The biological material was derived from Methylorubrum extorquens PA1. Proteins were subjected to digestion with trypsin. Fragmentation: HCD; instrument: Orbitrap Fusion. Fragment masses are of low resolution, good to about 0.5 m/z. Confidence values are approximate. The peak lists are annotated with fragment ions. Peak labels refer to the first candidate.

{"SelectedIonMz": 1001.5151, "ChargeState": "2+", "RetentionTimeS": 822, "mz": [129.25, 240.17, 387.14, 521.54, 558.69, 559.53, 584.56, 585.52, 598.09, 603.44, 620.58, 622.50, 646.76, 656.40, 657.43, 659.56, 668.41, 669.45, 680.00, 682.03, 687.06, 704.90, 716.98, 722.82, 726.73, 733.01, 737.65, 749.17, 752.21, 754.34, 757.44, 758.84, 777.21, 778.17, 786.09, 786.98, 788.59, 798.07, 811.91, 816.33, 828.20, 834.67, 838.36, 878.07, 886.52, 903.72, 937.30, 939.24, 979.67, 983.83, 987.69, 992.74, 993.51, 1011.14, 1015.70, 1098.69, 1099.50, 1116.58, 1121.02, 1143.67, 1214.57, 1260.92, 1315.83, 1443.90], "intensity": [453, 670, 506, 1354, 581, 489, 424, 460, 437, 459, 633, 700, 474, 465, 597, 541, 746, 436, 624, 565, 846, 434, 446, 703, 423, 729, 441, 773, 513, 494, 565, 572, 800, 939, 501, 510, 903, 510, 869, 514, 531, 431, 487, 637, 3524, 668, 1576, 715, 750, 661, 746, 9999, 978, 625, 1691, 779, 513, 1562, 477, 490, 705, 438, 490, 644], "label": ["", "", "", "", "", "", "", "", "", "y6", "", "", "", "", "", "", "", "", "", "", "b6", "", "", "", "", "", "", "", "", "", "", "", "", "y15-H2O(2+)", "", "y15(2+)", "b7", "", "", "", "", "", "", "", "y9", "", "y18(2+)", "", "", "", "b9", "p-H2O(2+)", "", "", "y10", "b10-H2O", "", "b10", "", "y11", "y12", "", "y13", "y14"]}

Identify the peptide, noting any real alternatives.
#1 ETAKEQTAKEPSVAQSAAR	99%

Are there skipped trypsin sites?
2, located after K4 and K9.